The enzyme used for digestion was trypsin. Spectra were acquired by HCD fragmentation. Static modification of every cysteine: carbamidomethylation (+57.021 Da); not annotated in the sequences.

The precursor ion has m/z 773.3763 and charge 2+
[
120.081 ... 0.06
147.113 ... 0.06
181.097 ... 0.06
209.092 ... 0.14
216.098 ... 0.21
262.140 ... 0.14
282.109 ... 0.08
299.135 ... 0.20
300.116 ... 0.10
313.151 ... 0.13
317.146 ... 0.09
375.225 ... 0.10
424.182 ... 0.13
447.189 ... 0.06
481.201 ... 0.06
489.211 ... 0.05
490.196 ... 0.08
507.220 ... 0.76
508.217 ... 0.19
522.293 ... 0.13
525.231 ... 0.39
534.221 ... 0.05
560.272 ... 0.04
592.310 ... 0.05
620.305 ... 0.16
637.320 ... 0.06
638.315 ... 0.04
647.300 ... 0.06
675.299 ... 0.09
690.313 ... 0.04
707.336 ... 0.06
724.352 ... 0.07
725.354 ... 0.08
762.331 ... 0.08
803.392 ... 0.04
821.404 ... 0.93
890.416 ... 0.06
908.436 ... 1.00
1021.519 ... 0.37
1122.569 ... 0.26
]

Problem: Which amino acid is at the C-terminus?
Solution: Lysine, i.e. K.

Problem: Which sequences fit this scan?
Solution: [-17.0265]-QPSQTLSPSDFLDK (99%)

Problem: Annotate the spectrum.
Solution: 147.113 = y1, 262.140 = y2, 375.225 = y3, 522.293 = y4, 637.320 = y5, 724.352 = y6, 821.404 = y7, 908.436 = y8, 1021.519 = y9, 1122.569 = y10, 209.092 = b2, 424.182 = b4, 525.231 = b5, 638.315 = b6, 725.354 = b7, 803.392 = y7-H2O, 507.220 = b5-H2O, 620.305 = b6-H2O, 707.336 = b7-H2O, 181.097 = a2, 216.098 = internal-SQ, 299.135 = internal-SQT-H2O, 313.151 = internal-PSQ, 317.146 = internal-SQT, 447.189 = internal-PSDF, 560.272 = internal-PSDFL, 675.299 = internal-PSDFLD, 120.081 = immonium F

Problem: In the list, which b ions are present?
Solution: b2, b4, b5, b6 and b7.